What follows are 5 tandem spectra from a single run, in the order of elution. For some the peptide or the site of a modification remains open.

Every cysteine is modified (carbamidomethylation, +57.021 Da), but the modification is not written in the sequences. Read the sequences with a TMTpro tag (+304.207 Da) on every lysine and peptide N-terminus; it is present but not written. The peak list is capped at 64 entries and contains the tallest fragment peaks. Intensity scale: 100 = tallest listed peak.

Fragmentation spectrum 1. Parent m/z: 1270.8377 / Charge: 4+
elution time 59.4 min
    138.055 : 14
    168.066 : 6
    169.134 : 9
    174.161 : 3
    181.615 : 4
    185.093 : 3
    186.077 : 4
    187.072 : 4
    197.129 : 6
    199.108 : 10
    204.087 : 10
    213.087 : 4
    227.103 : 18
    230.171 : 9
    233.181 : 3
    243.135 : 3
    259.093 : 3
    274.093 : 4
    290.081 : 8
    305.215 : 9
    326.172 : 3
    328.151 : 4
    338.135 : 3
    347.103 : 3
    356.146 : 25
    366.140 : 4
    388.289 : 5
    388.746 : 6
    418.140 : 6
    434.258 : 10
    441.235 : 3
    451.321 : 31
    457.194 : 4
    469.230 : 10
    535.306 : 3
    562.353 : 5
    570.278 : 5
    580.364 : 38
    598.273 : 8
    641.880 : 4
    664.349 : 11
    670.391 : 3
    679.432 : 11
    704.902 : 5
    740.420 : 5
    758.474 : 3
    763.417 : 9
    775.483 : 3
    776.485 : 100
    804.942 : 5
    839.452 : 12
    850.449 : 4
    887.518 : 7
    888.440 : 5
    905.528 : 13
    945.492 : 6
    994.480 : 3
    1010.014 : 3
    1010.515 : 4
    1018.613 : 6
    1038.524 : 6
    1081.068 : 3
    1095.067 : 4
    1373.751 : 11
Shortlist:
1) ETEVSKGS(+79.97)AES(+79.97)PDEGITTTEGEGECEQTPEELEPVEK (confidence 95%)
Chemical formula: C187[13C]21H336N44[15N]6O89P2S; Measured neutral mass: 5079.322 Da
Annotation:
    138.055 : 14 <none>
    168.066 : 6 <none>
    169.134 : 9 <int. PV-CO>
    174.161 : 3 <none>
    181.615 : 4 <none>
    185.093 : 3 <int. PD-CO>
    186.077 : 4 <none>
    187.072 : 4 <int. EG>
    197.129 : 6 <int. PV>
    199.108 : 10 <int. TP>
    204.087 : 10 <none>
    213.087 : 4 <int. PD>
    227.103 : 18 <int. PE>
    230.171 : 9 <none>
    233.181 : 3 <none>
    243.135 : 3 <int. EL>
    259.093 : 3 <int. EE>
    274.093 : 4 <none>
    290.081 : 8 <int. EC>
    305.215 : 9 <cleaved tag>
    326.172 : 3 <int. EPV>
    328.151 : 4 <int. TPE>
    338.135 : 3 <int. PEE-H2O>
    347.103 : 3 <int. GEC>
    356.146 : 25 <int. PEE>
    366.140 : 4 <none>
    388.289 : 5 <none>
    388.746 : 6 <y4 2+>
    418.140 : 6 <int. CEQ>
    434.258 : 10 <b1>
    441.235 : 3 <none>
    451.321 : 31 <y1>
    457.194 : 4 <int. TPEE>
    469.230 : 10 <int. PEEL>
    535.306 : 3 <b2>
    562.353 : 5 <y2-H2O>
    570.278 : 5 <none>
    580.364 : 38 <y2>
    598.273 : 8 <int. PEELE>
    641.880 : 4 <b6 2+>
    664.349 : 11 <b3>
    670.391 : 3 <b7 2+>
    679.432 : 11 <y3>
    704.902 : 5 <b8-H3PO4 2+>
    740.420 : 5 <b9-H3PO4 2+>
    758.474 : 3 <y4-H2O>
    763.417 : 9 <b4>
    775.483 : 3 <none>
    776.485 : 100 <y4>
    804.942 : 5 <b10-H3PO4 2+>
    839.452 : 12 <none>
    850.449 : 4 <b5>
    887.518 : 7 <y5-H2O>
    888.440 : 5 <b11-H3PO4 2+>
    905.528 : 13 <y5>
    945.492 : 6 <none>
    994.480 : 3 <b13-H3PO4 2+>
    1010.014 : 3 <none>
    1010.515 : 4 <none>
    1018.613 : 6 <y6>
    1038.524 : 6 <none>
    1081.068 : 3 <none>
    1095.067 : 4 <none>
    1373.751 : 11 <y9>

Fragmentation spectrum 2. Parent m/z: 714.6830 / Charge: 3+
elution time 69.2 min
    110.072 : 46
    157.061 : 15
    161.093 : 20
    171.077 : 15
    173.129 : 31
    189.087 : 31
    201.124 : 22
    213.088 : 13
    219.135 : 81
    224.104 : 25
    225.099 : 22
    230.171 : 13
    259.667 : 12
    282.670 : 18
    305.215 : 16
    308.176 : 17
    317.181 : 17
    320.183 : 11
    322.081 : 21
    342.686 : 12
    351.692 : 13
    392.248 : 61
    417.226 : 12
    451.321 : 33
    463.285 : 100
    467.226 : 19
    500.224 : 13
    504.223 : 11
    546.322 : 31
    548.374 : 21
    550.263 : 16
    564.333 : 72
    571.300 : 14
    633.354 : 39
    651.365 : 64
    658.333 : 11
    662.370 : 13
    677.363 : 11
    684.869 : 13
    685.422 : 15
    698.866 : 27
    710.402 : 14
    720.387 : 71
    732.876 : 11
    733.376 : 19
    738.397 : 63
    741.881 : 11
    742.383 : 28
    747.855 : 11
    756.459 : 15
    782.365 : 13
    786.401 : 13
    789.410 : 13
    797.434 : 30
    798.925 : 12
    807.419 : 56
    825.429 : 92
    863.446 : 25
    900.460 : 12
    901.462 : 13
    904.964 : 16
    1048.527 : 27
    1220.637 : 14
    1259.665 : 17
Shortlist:
1) SATSSSPGS(+79.97)PIHSLETSL (confidence 50%)
2) SATSSSPGS(+79.97)PLHSLETSL (confidence 50%)
These differ only by I and L, which have the same mass.
Measured neutral mass: 2141.027 Da
Annotation under the best match:
    110.072 : 46 <imm(H)>
    157.061 : 15 <none>
    161.093 : 20 <int. TS-CO>
    171.077 : 15 <int. TS-H2O>
    173.129 : 31 <none>
    189.087 : 31 <int. TS>
    201.124 : 22 <y2-H2O>
    213.088 : 13 <none>
    219.135 : 81 <y2>
    224.104 : 25 <none>
    225.099 : 22 <int. HS>
    230.171 : 13 <none>
    259.667 : 12 <none>
    282.670 : 18 <none>
    305.215 : 16 <cleaved tag>
    308.176 : 17 <none>
    317.181 : 17 <none>
    320.183 : 11 <y3>
    322.081 : 21 <int. PGS(+79.97)>
    342.686 : 12 <none>
    351.692 : 13 <none>
    392.248 : 61 <b1>
    417.226 : 12 <none>
    451.321 : 33 <none>
    463.285 : 100 <b2>
    467.226 : 19 <int. HSLE>
    500.224 : 13 <none>
    504.223 : 11 <none>
    546.322 : 31 <b3-H2O>
    548.374 : 21 <none>
    550.263 : 16 <none>
    564.333 : 72 <b3>
    571.300 : 14 <none>
    633.354 : 39 <b4-H2O>
    651.365 : 64 <b4>
    658.333 : 11 <none>
    662.370 : 13 <none>
    677.363 : 11 <int. PIHSLE>
    684.869 : 13 <none>
    685.422 : 15 <none>
    698.866 : 27 <none>
    710.402 : 14 <a5>
    720.387 : 71 <b5-H2O>
    732.876 : 11 <none>
    733.376 : 19 <none>
    738.397 : 63 <b5>
    741.881 : 11 <b13-H3PO4 2+>
    742.383 : 28 <none>
    747.855 : 11 <none>
    756.459 : 15 <none>
    782.365 : 13 <none>
    786.401 : 13 <y7>
    789.410 : 13 <none>
    797.434 : 30 <a6>
    798.925 : 12 <none>
    807.419 : 56 <b6-H2O>
    825.429 : 92 <b6>
    863.446 : 25 <none>
    900.460 : 12 <none>
    901.462 : 13 <none>
    904.964 : 16 <none>
    1048.527 : 27 <b9-H3PO4>
    1220.637 : 14 <none>
    1259.665 : 17 <none>

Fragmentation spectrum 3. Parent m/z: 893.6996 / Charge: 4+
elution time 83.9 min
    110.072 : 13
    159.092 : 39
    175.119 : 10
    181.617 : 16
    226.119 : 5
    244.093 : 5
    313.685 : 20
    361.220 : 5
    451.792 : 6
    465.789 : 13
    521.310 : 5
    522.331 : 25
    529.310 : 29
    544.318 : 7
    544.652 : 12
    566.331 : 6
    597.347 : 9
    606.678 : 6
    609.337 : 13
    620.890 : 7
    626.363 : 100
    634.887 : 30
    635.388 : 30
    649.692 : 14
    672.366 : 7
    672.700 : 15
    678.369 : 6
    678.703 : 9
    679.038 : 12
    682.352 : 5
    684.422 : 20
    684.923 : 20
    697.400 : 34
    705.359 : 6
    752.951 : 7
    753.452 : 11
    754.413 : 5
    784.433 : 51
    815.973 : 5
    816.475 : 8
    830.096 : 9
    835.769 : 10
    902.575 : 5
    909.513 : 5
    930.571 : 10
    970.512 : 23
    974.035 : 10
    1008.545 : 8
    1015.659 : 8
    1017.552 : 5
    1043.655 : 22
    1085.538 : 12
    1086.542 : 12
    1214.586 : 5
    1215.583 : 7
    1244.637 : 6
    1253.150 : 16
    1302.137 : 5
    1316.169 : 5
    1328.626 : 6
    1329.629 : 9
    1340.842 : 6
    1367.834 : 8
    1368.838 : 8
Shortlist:
1) RELAGVLPQVHGS(+79.97)WESLNEDWSAPPASVR (confidence 90%)
2) RELAGVLPQVHGSWES(+79.97)LNEDWSAPPASVR (confidence 5%)
The site of the modification is ambiguous.
Chemical formula: C149[13C]7H241N42[15N]2O50P; Measured neutral mass: 3570.769 Da
Annotation under the best match:
    110.072 : 13 <imm(H)>
    159.092 : 39 <imm(W)>
    175.119 : 10 <y1>
    181.617 : 16 <none>
    226.119 : 5 <int. PQ>
    244.093 : 5 <int. NE>
    313.685 : 20 <y6 2+>
    361.220 : 5 <y3>
    451.792 : 6 <none>
    465.789 : 13 <b6 2+>
    521.310 : 5 <b12 3+>
    522.331 : 25 <b7 2+>
    529.310 : 29 <y5>
    544.318 : 7 <none>
    544.652 : 12 <none>
    566.331 : 6 <none>
    597.347 : 9 <none>
    606.678 : 6 <none>
    609.337 : 13 <y6-NH3>
    620.890 : 7 <none>
    626.363 : 100 <y6>
    634.887 : 30 <b9 2+>
    635.388 : 30 <b9 2+ 13C>
    649.692 : 14 <none>
    672.366 : 7 <none>
    672.700 : 15 <none>
    678.369 : 6 <none>
    678.703 : 9 <none>
    679.038 : 12 <none>
    682.352 : 5 <none>
    684.422 : 20 <b10 2+>
    684.923 : 20 <b10 2+ 13C>
    697.400 : 34 <y7>
    705.359 : 6 <none>
    752.951 : 7 <b11 2+>
    753.452 : 11 <b11 2+ 13C>
    754.413 : 5 <none>
    784.433 : 51 <y8>
    815.973 : 5 <b13-H3PO4 2+>
    816.475 : 8 <b13-H3PO4 2+ 13C>
    830.096 : 9 <none>
    835.769 : 10 <none>
    902.575 : 5 <a6>
    909.513 : 5 <none>
    930.571 : 10 <b6>
    970.512 : 23 <y9>
    974.035 : 10 <none>
    1008.545 : 8 <none>
    1015.659 : 8 <a7>
    1017.552 : 5 <none>
    1043.655 : 22 <b7>
    1085.538 : 12 <y10>
    1086.542 : 12 <y10 13C>
    1214.586 : 5 <y11>
    1215.583 : 7 <y11 13C>
    1244.637 : 6 <none>
    1253.150 : 16 <none>
    1302.137 : 5 <none>
    1316.169 : 5 <none>
    1328.626 : 6 <y12>
    1329.629 : 9 <y12 13C>
    1340.842 : 6 <none>
    1367.834 : 8 <b10>
    1368.838 : 8 <b10 13C>

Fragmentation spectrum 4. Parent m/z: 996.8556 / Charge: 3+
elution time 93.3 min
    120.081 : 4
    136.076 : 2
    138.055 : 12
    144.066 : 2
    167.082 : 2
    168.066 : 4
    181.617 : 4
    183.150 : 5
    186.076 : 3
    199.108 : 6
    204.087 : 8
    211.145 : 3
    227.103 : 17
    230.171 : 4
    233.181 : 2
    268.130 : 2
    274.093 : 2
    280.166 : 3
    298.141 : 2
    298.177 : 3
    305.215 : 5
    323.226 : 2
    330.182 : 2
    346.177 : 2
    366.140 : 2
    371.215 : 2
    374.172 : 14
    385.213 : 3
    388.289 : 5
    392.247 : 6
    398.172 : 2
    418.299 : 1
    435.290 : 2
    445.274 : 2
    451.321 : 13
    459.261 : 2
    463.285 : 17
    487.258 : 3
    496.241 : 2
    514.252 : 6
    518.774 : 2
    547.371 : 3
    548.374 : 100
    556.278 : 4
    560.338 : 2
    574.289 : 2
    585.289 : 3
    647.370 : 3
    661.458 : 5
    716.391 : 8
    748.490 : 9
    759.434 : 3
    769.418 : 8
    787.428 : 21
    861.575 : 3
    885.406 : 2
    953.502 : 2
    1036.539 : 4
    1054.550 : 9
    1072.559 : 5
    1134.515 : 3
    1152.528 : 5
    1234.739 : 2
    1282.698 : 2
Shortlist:
1) SAPSS(+79.97)APSTPLSTDAPEFLSIPK (confidence 95%)
Chemical formula: C118[13C]14H213N26[15N]4O45P; Measured neutral mass: 2987.545 Da
Annotation:
    120.081 : 4 <imm(F)>
    136.076 : 2 <none>
    138.055 : 12 <none>
    144.066 : 2 <none>
    167.082 : 2 <none>
    168.066 : 4 <none>
    181.617 : 4 <none>
    183.150 : 5 <int. PL-CO>
    186.076 : 3 <none>
    199.108 : 6 <int. TP>
    204.087 : 8 <none>
    211.145 : 3 <int. PL>
    227.103 : 17 <int. PE>
    230.171 : 4 <none>
    233.181 : 2 <none>
    268.130 : 2 <none>
    274.093 : 2 <none>
    280.166 : 3 <int. PLS-H2O>
    298.141 : 2 <int. APE>
    298.177 : 3 <int. PLS>
    305.215 : 5 <cleaved tag>
    323.226 : 2 <none>
    330.182 : 2 <none>
    346.177 : 2 <none>
    366.140 : 2 <none>
    371.215 : 2 <none>
    374.172 : 14 <int. PEF>
    385.213 : 3 <none>
    388.289 : 5 <none>
    392.247 : 6 <b1>
    398.172 : 2 <none>
    418.299 : 1 <none>
    435.290 : 2 <a2>
    445.274 : 2 <b2-H2O>
    451.321 : 13 <y1>
    459.261 : 2 <none>
    463.285 : 17 <b2>
    487.258 : 3 <int. PEFL>
    496.241 : 2 <none>
    514.252 : 6 <int. PLSTD>
    518.774 : 2 <none>
    547.371 : 3 <none>
    548.374 : 100 <y2>
    556.278 : 4 <none>
    560.338 : 2 <b3>
    574.289 : 2 <int. PEFLS>
    585.289 : 3 <int. PLSTDA>
    647.370 : 3 <b4>
    661.458 : 5 <y3>
    716.391 : 8 <b5-H3PO4>
    748.490 : 9 <y4>
    759.434 : 3 <none>
    769.418 : 8 <none>
    787.428 : 21 <b6-H3PO4>
    861.575 : 3 <y5>
    885.406 : 2 <b6>
    953.502 : 2 <none>
    1036.539 : 4 <none>
    1054.550 : 9 <none>
    1072.559 : 5 <b9-H3PO4>
    1134.515 : 3 <none>
    1152.528 : 5 <b9-H2O>
    1234.739 : 2 <y8>
    1282.698 : 2 <b11-H3PO4>

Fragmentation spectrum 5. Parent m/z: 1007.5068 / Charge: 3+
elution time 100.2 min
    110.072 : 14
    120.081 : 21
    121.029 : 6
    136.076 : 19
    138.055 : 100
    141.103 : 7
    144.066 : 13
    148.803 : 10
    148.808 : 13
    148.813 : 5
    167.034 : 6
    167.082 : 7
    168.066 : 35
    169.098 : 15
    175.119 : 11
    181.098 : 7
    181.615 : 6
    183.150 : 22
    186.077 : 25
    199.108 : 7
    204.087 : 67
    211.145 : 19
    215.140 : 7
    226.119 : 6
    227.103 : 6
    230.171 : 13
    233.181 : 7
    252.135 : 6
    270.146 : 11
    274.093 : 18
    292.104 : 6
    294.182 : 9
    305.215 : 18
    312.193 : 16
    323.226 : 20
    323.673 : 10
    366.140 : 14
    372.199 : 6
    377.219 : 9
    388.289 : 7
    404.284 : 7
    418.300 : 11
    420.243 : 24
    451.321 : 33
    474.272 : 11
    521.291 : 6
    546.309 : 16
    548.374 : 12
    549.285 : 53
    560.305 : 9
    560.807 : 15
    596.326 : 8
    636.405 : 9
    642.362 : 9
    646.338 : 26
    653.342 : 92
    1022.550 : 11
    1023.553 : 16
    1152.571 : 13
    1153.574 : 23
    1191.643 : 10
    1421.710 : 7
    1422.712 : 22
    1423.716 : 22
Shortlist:
1) DEPPPLS(+79.97)PAPLTPATPSSLDPFFSR (confidence 90%)
Chemical formula: C129[13C]7H208N29[15N]2O44P; Measured neutral mass: 3019.499 Da
Annotation:
    110.072 : 14 <none>
    120.081 : 21 <imm(F)>
    121.029 : 6 <none>
    136.076 : 19 <none>
    138.055 : 100 <none>
    141.103 : 7 <none>
    144.066 : 13 <none>
    148.803 : 10 <none>
    148.808 : 13 <none>
    148.813 : 5 <none>
    167.034 : 6 <none>
    167.082 : 7 <none>
    168.066 : 35 <none>
    169.098 : 15 <none>
    175.119 : 11 <y1>
    181.098 : 7 <none>
    181.615 : 6 <none>
    183.150 : 22 <none>
    186.077 : 25 <none>
    199.108 : 7 <none>
    204.087 : 67 <none>
    211.145 : 19 <none>
    215.140 : 7 <none>
    226.119 : 6 <none>
    227.103 : 6 <none>
    230.171 : 13 <none>
    233.181 : 7 <none>
    252.135 : 6 <int. TPA-H2O>
    270.146 : 11 <int. TPA>
    274.093 : 18 <none>
    292.104 : 6 <none>
    294.182 : 9 <int. PLT-H2O>
    305.215 : 18 <cleaved tag>
    312.193 : 16 <int. PLT>
    323.226 : 20 <none>
    323.673 : 10 <none>
    366.140 : 14 <none>
    372.199 : 6 <none>
    377.219 : 9 <none>
    388.289 : 7 <none>
    404.284 : 7 <none>
    418.300 : 11 <none>
    420.243 : 24 <b1>
    451.321 : 33 <none>
    474.272 : 11 <none>
    521.291 : 6 <a2>
    546.309 : 16 <none>
    548.374 : 12 <none>
    549.285 : 53 <b2>
    560.305 : 9 <none>
    560.807 : 15 <none>
    596.326 : 8 <none>
    636.405 : 9 <none>
    642.362 : 9 <none>
    646.338 : 26 <b3>
    653.342 : 92 <y5>
    1022.550 : 11 <b7-H3PO4>
    1023.553 : 16 <none>
    1152.571 : 13 <y10>
    1153.574 : 23 <none>
    1191.643 : 10 <none>
    1421.710 : 7 <y13>
    1422.712 : 22 <none>
    1423.716 : 22 <none>

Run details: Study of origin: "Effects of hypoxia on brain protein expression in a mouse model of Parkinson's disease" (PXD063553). Sampled organism(s): Mus musculus. Substantia nigra lysed in urea/SDS EPPS buffer, reduced, alkylated, SP3 cleanup, Lys-C/trypsin digestion, TMTpro labelling and pooling; Fe-NTA phosphopeptide enrichment, flow-through for total proteome with basic reversed-phase fractionation; Orbitrap Fusion Lumos/Eclipse LC-MS/MS. Sample conditions: strain: C57BL/6J; material: substantia nigra; extract: phosphopeptide enrichment (Fe-NTA); method: TMTpro multiplex, Orbitrap LC-MS/MS; mixed conditions: alpha-synuclein monomer or preformed fibril injection, normoxia (21% oxygen) or hypoxia (11% oxygen). Digestion protease: trypsin. Note that fragmentation was by HCD.